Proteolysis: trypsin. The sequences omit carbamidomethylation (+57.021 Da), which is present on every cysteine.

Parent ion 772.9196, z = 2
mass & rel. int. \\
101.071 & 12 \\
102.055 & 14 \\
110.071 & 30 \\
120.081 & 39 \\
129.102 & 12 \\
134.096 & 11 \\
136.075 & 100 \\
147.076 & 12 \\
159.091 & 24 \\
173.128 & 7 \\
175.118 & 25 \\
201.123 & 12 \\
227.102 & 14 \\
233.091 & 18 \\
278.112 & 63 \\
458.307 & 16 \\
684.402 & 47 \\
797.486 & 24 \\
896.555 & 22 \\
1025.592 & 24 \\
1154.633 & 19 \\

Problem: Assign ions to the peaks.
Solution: 175.118 -> y1+ | 458.307 -> y4+ | 684.402 -> y6+ | 797.486 -> y7+ | 896.555 -> y8+ | 1025.592 -> y9+ | 1154.633 -> y10+ | 278.112 -> b2+ | 227.102 -> int(PE) | 102.055 -> Imm-E | 136.075 -> Imm-Y

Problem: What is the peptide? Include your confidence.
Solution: YNLEEVLPELGIR
Posterior probability: 99%

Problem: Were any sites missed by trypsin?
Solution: No.

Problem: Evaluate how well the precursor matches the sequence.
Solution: The computed m/z is 772.9196; the error is therefore 0.0 ppm.